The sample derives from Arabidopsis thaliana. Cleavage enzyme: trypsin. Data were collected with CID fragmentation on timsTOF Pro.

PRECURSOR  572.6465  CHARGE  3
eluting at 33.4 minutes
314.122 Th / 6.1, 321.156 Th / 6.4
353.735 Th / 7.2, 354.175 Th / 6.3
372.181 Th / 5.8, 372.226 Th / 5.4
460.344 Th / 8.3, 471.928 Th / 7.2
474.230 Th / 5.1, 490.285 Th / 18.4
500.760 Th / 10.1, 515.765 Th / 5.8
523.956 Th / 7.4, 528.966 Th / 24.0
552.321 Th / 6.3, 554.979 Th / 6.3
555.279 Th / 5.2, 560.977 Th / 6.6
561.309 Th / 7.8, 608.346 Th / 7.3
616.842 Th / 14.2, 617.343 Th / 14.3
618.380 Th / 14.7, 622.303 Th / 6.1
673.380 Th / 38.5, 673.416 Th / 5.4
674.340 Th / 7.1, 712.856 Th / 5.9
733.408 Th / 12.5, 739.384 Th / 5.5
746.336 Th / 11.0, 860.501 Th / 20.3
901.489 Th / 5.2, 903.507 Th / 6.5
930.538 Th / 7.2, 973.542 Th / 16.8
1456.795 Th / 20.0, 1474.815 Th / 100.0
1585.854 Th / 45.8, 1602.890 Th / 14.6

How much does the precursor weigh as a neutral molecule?
With 1.00728 as the proton mass, (m/z − 1.00728) × 3 = 1714.918 Da.

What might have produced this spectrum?
- LQELELEKDKPFAR (near certain, 99%)

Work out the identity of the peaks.
b3-NH3 (354.175), ELE internal (372.181), KDK internal (372.226), y4 (490.285), y9²⁺ (552.321), y10²⁺ (616.842), y10²⁺ M+1 (617.343), y5 (618.380), y11²⁺ (673.380), y6 (733.408), y12-H2O (1456.795), y12 (1474.815), y13-NH3 (1585.854), y13 (1602.890)

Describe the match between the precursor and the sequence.
Theory gives m/z 572.6491; the error is then -4.5 ppm.